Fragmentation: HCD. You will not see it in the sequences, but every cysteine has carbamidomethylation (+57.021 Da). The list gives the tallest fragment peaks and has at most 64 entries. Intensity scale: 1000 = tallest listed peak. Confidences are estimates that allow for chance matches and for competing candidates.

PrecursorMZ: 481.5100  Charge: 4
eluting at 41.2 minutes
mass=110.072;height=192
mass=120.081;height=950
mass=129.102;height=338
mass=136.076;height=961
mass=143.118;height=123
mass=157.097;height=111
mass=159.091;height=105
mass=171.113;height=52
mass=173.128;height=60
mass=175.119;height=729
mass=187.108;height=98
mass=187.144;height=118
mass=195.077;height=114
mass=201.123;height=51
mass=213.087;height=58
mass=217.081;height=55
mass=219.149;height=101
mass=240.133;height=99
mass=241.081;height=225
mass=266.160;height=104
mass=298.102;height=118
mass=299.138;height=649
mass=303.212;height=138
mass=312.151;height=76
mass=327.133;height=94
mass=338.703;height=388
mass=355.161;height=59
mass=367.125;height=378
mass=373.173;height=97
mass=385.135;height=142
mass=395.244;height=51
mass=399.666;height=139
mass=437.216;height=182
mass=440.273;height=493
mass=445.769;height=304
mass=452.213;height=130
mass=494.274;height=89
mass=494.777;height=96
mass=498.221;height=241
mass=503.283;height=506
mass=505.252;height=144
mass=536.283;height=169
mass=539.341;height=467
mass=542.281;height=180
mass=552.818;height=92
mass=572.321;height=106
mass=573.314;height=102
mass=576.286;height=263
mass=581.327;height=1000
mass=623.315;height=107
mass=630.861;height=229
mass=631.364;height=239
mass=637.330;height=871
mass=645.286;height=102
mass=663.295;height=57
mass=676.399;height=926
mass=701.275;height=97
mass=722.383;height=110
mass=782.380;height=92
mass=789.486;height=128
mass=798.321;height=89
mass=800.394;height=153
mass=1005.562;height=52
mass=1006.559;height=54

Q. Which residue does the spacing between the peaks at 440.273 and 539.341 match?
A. Subtraction gives 99.068, which matches the residue mass of valine (V) (99.068).

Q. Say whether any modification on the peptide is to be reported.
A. No.

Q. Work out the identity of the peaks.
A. 110.07 immonium H, 120.08 immonium F, 129.10 int. VG-CO, 157.10 int. VG, 173.13 int. SL-CO, 175.12 y1, 201.12 int. SL, 217.08 int. DT, 241.08 b2-H2O, 266.16 int. HK, 298.10 b3-H2O, 303.21 y2, 338.70 y5 2+, 373.17 int. GVDT, 385.14 b4-H2O, 395.24 y6 2+, 440.27 y3, 445.77 y7 2+, 494.27 y8-H2O 2+, 494.78 y8-H2O 2+ iso1, 498.22 b5-H2O, 503.28 y8 2+, 539.34 y4, 552.82 y9 2+, 572.32 y10-H2O 2+, 581.33 y10 2+, 630.86 y11 2+, 631.36 y11 2+ iso1, 645.29 b6-H2O, 663.30 b6, 676.40 y5, 789.49 y6, 1005.56 y8, 1006.56 y8 iso1

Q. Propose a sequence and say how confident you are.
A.
- EEGSLFVGVDTIHVHKR (prob. 90%)

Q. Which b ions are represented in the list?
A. b6.

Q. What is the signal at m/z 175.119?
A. m/z 175.119 is assigned as y1, that is, the last residue (R), charge 1+.

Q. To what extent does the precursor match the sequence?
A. Calculated m/z: 481.5075; error: +5.1 ppm.